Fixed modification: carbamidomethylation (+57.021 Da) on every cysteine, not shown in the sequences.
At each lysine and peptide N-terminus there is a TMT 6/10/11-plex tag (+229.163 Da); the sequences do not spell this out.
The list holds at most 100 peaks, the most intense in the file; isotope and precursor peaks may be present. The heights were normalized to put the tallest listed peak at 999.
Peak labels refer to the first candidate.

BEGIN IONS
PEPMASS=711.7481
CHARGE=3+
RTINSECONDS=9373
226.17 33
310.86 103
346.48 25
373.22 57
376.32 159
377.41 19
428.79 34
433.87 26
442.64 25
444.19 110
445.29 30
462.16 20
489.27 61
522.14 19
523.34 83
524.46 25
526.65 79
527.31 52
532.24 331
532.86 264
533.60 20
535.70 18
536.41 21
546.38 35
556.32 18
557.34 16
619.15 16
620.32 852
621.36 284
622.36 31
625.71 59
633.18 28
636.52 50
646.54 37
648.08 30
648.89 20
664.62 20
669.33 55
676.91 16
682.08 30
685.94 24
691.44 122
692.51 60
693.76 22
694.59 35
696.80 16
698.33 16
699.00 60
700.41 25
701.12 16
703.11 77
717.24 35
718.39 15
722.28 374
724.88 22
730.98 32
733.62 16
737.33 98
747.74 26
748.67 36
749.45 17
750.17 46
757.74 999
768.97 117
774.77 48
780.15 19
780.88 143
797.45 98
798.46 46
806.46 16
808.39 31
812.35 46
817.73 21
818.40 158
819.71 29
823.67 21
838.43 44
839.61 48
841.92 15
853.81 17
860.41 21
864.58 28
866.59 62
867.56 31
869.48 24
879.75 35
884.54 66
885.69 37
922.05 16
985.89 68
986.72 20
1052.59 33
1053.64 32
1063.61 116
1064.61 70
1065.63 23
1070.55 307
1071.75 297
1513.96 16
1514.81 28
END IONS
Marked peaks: 376.32 is y1, 523.34 is y2, 620.32 is y3, 310.86 is y3^2, 691.44 is y4, 838.43 is y5, 1063.61 is y7, 532.24 is y7^2, 556.32 is b3, 797.45 is b5, 884.54 is b6, 1070.55 is b7, 722.28 is b10^2, 757.74 is b11^2, 866.59 is b6-H2O, 1052.59 is b7-H2O, 780.88 is y11-NH3^2 or y11-H2O^2, 377.41 is y1 M+1, 524.46 is y2 M+1, 621.36 is y3 M+1, 692.51 is y4 M+1, 798.46 is b5 M+1, 885.69 is b6 M+1, 1064.61 is y7 M+1
Sequence: VLNLQSWPQFAPFK - high, 99%
PTMs: only the fixed ones; Chemical formula: C98[13C]8H159N21[15N]2O23; Calculated monoisotopic mass: 2132.2188 Da; Intensity explained: 58%; Bonds covered: 9 of 13; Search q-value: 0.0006; Source protein: HEAT repeat-containing protein 1 (PAPYR_595, A0ABQ8UVW5); Residues: 147-160; Protein's organism: Paratrimastix pyriformis

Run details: This one is from Paratrimastix pyriformis. The sample: material: cells; tmt channels: differential centrifugation subcellular fractions (LOPIT). Peptides were produced with trypsin as the protease. Setup: Orbitrap Fusion, CID. Fragments were measured at unit resolution, so match them within 0.5 m/z.